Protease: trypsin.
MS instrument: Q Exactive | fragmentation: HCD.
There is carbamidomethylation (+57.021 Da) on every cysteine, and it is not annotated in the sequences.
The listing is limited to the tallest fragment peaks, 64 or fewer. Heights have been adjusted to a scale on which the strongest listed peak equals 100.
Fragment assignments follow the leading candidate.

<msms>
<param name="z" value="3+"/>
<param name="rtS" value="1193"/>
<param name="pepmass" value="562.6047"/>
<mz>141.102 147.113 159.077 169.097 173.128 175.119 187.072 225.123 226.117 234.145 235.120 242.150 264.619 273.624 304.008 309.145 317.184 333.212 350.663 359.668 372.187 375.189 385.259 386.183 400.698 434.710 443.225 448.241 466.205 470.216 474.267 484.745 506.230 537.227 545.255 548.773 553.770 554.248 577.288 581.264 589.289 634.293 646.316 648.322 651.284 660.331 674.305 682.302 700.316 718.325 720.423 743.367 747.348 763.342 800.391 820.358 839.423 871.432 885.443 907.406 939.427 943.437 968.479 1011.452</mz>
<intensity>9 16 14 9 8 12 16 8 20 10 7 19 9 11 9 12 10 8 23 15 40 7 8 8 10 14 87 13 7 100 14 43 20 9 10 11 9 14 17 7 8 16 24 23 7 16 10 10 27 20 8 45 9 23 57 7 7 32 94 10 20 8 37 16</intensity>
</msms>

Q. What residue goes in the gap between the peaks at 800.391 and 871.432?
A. Gap of 71.041 observed, consistent with residue mass 71.037 for alanine (A).

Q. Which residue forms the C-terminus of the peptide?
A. Arginine [R].

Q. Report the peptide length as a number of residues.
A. Number of residues: 17.

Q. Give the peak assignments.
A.
175.12,y1
226.12,int PAG
235.12,b2
264.62,b5-H2O²⁺
273.62,b5²⁺
309.15,b6²⁺
350.66,b7-H2O²⁺
359.67,b7²⁺
372.19,y7²⁺
400.70,y8²⁺
434.71,b9-H2O²⁺
474.27,y4
484.75,y10²⁺
581.26,int PSHSAT
589.29,y5
646.32,y6
700.32,b7-H2O
718.33,b7
743.37,y7
747.35,b16-H2O²⁺
800.39,y8
871.43,y9
943.44,b10
968.48,y10

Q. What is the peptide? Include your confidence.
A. HPSHSATPAGPGDEVAR
How sure: secure, 99%

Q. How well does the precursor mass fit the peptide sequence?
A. Theoretical m/z = 562.6045, thus error = +0.3 ppm.